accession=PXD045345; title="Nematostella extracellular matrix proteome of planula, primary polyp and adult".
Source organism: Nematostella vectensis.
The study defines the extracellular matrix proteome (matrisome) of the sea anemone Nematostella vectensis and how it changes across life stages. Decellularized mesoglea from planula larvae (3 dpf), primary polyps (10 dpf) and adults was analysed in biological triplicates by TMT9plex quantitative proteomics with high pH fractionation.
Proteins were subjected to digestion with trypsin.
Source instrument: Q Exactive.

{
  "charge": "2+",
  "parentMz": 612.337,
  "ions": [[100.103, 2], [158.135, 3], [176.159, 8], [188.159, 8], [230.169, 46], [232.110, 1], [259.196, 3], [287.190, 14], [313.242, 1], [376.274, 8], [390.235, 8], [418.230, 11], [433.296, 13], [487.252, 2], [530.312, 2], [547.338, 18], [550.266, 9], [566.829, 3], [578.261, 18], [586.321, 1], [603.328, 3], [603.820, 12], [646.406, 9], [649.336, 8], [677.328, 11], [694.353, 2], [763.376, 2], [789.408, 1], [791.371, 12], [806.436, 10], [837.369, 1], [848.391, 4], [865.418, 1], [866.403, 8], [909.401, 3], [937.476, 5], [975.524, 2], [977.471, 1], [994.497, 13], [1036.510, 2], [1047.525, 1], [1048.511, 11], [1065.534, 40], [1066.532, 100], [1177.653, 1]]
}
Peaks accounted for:
376.274: y1 +K[TMT6plex]
433.296: y2 +G
547.338: y3 +N
646.406: y4 +V
806.436: y5 +C[Carbamidomethyl]
937.476: y6 +M
287.190: b1 +[TMT6plex]-G
418.230: b2 +M
578.261: b3 +C[Carbamidomethyl]
677.328: b4 +V
791.371: b5 +N
848.391: b6 +G
530.312: y3-NH3
789.408: y5-NH3
259.196: a1
390.235: a2
550.266: a3
649.336: a4
763.376: a5
603.328: precursor-H2O^2
603.820: precursor-NH3^2
230.169: tag ion
Proposed sequence: [TMT6plex]-GMC[Carbamidomethyl]VNGK[TMT6plex]
Probability correct: 99%
Alternative assignments: none found
Modified residues: a TMT 6/10/11-plex tag on the N-terminus, carbamidomethylation on C3 and a TMT 6/10/11-plex tag on K7; Molecular formula: C45[13C]8H92N12[15N]2O14S2; Calculated mass: 1222.6568 Da; Matched intensity: 51%; Protein's organism: Nematostella vectensis; Residues the ladder does not order: none